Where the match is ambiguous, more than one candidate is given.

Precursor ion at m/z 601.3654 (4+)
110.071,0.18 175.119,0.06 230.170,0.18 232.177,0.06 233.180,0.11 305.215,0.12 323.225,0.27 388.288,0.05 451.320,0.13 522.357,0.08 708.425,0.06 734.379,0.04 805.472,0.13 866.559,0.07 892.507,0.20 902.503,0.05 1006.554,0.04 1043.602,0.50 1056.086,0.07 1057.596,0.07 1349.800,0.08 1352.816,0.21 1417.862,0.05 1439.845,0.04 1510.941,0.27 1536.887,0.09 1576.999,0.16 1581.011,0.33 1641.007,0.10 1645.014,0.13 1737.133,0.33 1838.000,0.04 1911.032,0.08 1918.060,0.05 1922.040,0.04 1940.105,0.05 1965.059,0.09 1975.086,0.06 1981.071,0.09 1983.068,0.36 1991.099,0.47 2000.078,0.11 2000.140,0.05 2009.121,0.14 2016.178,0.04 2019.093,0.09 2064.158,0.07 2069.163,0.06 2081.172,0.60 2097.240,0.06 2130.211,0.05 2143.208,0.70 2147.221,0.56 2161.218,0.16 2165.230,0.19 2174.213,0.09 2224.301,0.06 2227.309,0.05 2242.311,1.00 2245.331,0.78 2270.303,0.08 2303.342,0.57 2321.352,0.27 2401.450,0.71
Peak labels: 451.320 is y1 +K(+304.21) | 522.357 is y2 +A | 708.425 is y4 +GE | 805.472 is y5 +P | 892.507 is y6 +S | 1439.845 is y8 +K(+304.21)D | 1536.887 is y9 +P | 866.559 is b2 +(+304.21)-EK(+304.21) | 1510.941 is b5 +PK(+304.21)D | 305.215 is cleaved tag
Assignment: (+304.21)-EK(+304.21)PK(+304.21)DSPGEAK(+304.21)
Probability: 90%
Modified residues: a TMTpro tag on the N-terminus, a TMTpro tag on K2, a TMTpro tag on K4 and a TMTpro tag on K11
Elemental formula: C82[13C]28H184N18[15N]8O31
Monoisotopic mass: 2401.4323 Da
Precursor error: +0.1 ppm
Matched intensity: 10%
Bond coverage: 7 of 10
Source protein: Neurofilament heavy polypeptide (Nefh, P16884)
Precursor neutral mass: 2401.432 Da
Residues the ladder does not order: E1-K2, K4-D5, G8-E9

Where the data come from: This sample is of Rattus norvegicus origin. The sample: material: hippocampus; time: aged (70 weeks old at start); tmt mix: ethanol gavage and water gavage rats; fraction: 6. Digestion enzyme: trypsin. Measurements were performed with Q Exactive HF as the instrument.